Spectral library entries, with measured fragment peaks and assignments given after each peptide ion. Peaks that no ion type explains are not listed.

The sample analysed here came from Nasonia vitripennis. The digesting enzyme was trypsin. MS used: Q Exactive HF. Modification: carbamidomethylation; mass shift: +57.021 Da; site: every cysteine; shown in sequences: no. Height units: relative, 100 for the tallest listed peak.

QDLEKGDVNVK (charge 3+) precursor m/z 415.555
(86.097,70%) L/I immonium,
(101.071,9%) a1+,
(101.108,3%) K immonium,
(102.055,10%) E immonium,
(129.102,100%) y1-H2O+,
(130.086,27%) y1-NH3+,
(147.112,45%) y1+,
(226.082,4%) b2-H2O+,
(246.180,7%) y2+,
(360.225,6%) y3+,
(380.221,9%) y7++,
(409.549,10%) parent-H2O+++,
(435.738,17%) y8-H2O++,
(459.290,8%) y4+,
(468.210,7%) b4-H2O+,
(501.287,3%) y9++,
(631.339,46%) y6+,
(769.339,4%) b7-NH3+
Estimated confidence: secure, 99%

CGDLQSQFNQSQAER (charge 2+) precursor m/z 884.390
(133.043,8%) a1+,
(175.118,28%) y1+,
(218.059,12%) b2+,
(333.086,100%) b3+,
(375.198,11%) y3+,
(418.172,11%) a4+,
(446.168,26%) b4+,
(503.258,9%) y4+,
(574.226,21%) b5+,
(590.282,23%) y5+,
(718.344,12%) y6+,
(832.389,48%) y7+,
(979.457,50%) y8+,
(1107.507,30%) y9+,
(1194.552,89%) y10+,
(1305.575,11%) y11-NH3+,
(1322.608,40%) y11+
Estimated confidence: secure, 99%

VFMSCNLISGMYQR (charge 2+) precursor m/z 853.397
(120.081,29%) F immonium,
(136.075,8%) Y immonium,
(175.119,10%) y1+,
(219.079,5%) int MS,
(219.148,52%) a2+,
(247.143,51%) b2+,
(248.069,4%) int SC,
(275.080,5%) int CN,
(303.176,7%) y2+,
(341.218,4%) int NLI,
(362.110,4%) int SCN,
(366.146,4%) int FMS,
(388.163,5%) int CNL,
(447.200,5%) b4-H2O+,
(466.240,15%) y3+,
(475.195,7%) int SCNL,
(597.274,6%) y4+,
(654.300,28%) y5+,
(741.332,100%) y6+,
(967.500,21%) y8+,
(1081.540,30%) y9+,
(1224.538,2%) y10-NH3+,
(1241.573,25%) y10+,
(1328.604,47%) y11+,
(1459.645,24%) y12+
Estimated confidence: secure, 99%